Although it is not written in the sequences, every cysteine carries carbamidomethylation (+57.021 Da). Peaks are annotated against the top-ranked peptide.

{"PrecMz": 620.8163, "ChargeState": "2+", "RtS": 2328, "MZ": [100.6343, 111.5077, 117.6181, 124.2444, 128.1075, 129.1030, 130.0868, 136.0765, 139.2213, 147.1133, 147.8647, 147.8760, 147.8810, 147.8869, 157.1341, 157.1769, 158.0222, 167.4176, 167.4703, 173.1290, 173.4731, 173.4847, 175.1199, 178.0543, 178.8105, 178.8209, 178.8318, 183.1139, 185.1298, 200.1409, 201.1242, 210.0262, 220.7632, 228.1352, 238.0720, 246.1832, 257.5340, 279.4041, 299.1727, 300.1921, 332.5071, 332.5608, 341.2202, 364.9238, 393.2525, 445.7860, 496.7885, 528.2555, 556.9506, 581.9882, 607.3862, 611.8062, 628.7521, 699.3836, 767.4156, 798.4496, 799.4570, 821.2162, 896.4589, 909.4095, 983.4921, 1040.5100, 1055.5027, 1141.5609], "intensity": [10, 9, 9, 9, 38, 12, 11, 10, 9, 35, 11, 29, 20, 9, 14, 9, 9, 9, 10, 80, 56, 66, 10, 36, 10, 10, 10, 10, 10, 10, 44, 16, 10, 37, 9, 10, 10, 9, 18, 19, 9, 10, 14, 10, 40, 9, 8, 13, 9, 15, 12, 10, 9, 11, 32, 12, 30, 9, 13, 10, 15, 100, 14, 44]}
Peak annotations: 1040.5100 (y(9)), 173.1290 (a(2)), 1141.5609 (y(10)), 201.1242 (b(2)), 393.2525 (y(3)), 147.1133 (y(1)), 767.4156 (y(6)), 983.4921 (y(8)), 896.4589 (y(7)), 129.1030 (y(1)-H2O), 607.3862 (y(5)), 130.0868 (y(1)-NH3), 183.1139 (b(2)-H2O), 246.1832 (y(2))
What it could be:
1. VTGSECTIFVK | 99%
Modifications: only the fixed ones
Precursor mass error: +0.9 ppm
Share of listed intensity explained: 37%
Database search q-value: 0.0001

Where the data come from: Taxonomy: Nitratidesulfovibrio vulgaris str. Hildenborough. The protein sample was treated with trypsin for digestion. How were the spectra acquired? On Orbitrap Fusion, using HCD.